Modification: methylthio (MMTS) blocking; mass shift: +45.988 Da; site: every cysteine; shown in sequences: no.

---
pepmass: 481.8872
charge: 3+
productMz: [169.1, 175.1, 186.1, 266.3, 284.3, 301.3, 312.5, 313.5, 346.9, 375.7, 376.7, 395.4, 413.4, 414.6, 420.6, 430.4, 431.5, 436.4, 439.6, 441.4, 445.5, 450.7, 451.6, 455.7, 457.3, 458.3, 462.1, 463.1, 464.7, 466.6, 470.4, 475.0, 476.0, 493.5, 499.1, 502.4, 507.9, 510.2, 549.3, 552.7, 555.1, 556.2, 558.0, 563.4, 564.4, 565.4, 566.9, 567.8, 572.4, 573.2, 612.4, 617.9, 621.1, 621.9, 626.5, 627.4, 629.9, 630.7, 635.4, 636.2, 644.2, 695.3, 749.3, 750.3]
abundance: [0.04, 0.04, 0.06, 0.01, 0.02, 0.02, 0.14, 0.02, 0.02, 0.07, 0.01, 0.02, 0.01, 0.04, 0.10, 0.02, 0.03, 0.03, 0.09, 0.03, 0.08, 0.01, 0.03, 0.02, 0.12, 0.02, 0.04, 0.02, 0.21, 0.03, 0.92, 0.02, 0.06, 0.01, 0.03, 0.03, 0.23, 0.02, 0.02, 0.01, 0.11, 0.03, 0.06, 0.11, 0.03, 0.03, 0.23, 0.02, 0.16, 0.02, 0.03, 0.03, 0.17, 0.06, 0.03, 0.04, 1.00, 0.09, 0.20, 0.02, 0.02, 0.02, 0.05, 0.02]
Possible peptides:
#1 GQDEHKGHNEHR 99%
Chemical formula: C57H86N24O21
Calculated mass: 1442.6399 Da
Precursor error: -0.1 ppm
Share of listed intensity explained: 48%
From protein: Uncharacterized protein (BEMITA_LOCUS13451, A0A9P0AID0)
Taxon: Bemisia tabaci
Measured neutral mass: 1442.640 Da
Peak annotations:
| m/z | ion |
|---|---|
| 175.1 | y1 |
| 186.1 | b2 |
| 420.6 | y10+++ |
| 439.6 | y7++ |
| 445.5 | b8++ |
| 502.4 | b9++ |
| 507.9 | y8++ |
| 555.1 | y4 |
| 556.2 | y4 iso1 |
| 563.4 | y9-H2O++ |
| 566.9 | b10++ |
| 572.4 | y9++ |
| 629.9 | y10++ |
| 635.4 | b11++ |
| 695.3 | b6 |
| 749.3 | y6 |
| 750.3 | y6 iso1 |

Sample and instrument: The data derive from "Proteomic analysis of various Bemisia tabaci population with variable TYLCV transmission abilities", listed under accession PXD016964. The sample material stems from Bemisia tabaci. Whole-body proteomes of nine laboratory-reared whitefly populations from two cryptic species (MEAM1 and MED) differing in their ability to transmit Tomato yellow leaf curl virus were compared. The aim was to find insect and bacterial symbiont proteins associated with efficient virus transmission, with three biological and three technical replicates per population. Conditions of this sample: material: whole adult insects; medium: cotton seedlings. The protease here was trypsin. Note that the instrument was LTQ Orbitrap Velos. The fragment scans are low resolution (about ±0.5 m/z).